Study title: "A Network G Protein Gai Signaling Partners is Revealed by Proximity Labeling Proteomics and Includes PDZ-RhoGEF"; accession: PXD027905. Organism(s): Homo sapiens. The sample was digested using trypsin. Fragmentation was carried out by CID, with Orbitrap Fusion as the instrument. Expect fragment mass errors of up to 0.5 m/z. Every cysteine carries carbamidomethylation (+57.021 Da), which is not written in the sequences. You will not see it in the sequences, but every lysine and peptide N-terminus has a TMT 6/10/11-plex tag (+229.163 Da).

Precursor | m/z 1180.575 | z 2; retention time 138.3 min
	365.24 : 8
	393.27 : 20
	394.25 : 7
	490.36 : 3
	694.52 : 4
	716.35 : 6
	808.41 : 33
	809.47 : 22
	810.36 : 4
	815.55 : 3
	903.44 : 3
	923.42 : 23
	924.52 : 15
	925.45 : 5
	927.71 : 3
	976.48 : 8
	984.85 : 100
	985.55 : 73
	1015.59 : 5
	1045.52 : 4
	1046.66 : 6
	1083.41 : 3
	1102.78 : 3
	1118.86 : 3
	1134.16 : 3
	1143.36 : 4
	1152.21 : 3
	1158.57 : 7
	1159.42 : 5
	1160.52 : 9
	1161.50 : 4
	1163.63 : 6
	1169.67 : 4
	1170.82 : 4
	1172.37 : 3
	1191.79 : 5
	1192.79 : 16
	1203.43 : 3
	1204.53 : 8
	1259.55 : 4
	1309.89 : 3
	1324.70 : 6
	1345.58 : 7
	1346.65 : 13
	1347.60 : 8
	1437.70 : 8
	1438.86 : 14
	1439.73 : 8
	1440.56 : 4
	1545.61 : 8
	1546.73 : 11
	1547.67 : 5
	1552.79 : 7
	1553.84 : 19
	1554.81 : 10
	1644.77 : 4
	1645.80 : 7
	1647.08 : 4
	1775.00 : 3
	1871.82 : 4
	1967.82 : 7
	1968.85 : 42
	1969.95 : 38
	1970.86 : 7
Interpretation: YPPEVSISGYDDNWYLGR (confidence 99%)
Cleavages seen: 7 of 17 | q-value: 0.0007 | Taxon: Homo sapiens | Residues whose order the peaks leave open: P2-E4, S6-I7, S8-D11, W14-R18
Fragment ions:
694.52	y5
808.41	y6
923.42	y7
1345.58	y11
1545.61	y13
1644.77	y14
1967.82	y17
984.85	y17^2
393.27	b1
716.35	b4
815.55	b5
1015.59	b7
1437.70	b11
1552.79	b12
365.24	a1
394.25	b1 isotope
809.47	y6 isotope
924.52	y7 isotope